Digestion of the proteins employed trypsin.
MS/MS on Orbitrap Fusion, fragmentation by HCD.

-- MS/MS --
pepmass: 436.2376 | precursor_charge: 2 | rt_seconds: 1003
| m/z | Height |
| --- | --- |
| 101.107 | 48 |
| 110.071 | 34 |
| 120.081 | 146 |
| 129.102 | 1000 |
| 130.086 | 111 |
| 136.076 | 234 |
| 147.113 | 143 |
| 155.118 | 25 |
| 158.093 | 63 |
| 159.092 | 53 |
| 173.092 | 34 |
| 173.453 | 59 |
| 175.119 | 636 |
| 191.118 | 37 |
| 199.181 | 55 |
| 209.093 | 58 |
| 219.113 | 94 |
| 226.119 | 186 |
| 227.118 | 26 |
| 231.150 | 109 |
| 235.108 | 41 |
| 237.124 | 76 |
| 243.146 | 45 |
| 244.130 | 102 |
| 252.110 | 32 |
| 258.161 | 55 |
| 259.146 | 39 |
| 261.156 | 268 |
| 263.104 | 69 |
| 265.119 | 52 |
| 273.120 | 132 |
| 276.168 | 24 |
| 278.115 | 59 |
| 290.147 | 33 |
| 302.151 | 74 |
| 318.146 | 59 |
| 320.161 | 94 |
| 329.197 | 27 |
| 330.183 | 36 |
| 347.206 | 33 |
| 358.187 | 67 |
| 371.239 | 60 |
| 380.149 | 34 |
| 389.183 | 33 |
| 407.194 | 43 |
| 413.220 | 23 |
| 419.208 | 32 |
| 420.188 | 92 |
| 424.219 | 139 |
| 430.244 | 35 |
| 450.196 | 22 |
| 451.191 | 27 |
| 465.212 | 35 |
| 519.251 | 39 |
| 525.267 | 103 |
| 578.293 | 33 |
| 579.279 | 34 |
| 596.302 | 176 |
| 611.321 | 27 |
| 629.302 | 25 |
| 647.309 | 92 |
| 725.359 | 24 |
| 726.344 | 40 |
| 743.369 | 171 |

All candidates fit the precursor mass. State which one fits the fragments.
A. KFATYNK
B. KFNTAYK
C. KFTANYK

Final answer: A, KFATYNK.

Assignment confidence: very high
Peaks accounted for:
* 147.113 = y1
* 261.156 = y2
* 424.219 = y3
* 525.267 = y4
* 596.302 = y5
* 743.369 = y6
* 276.168 = b2
* 347.206 = b3
* 611.321 = b5
* 725.359 = b6
* 129.102 = y1-H2O
* 130.086 = y1-NH3
* 243.146 = y2-H2O
* 244.130 = y2-NH3
* 407.194 = y3-NH3
* 578.293 = y5-H2O
* 579.279 = y5-NH3
* 290.147 = y5-NH3++
* 726.344 = y6-NH3
* 258.161 = b2-H2O
* 259.146 = b2-NH3
* 329.197 = b3-H2O
* 330.183 = b3-NH3
* 430.244 = b4-H2O
* 101.107 = a1
* 302.151 = int. FAT-H2O
* 320.161 = int. FAT
* 450.196 = int. ATYN
* 120.081 = immonium F
* 136.076 = immonium Y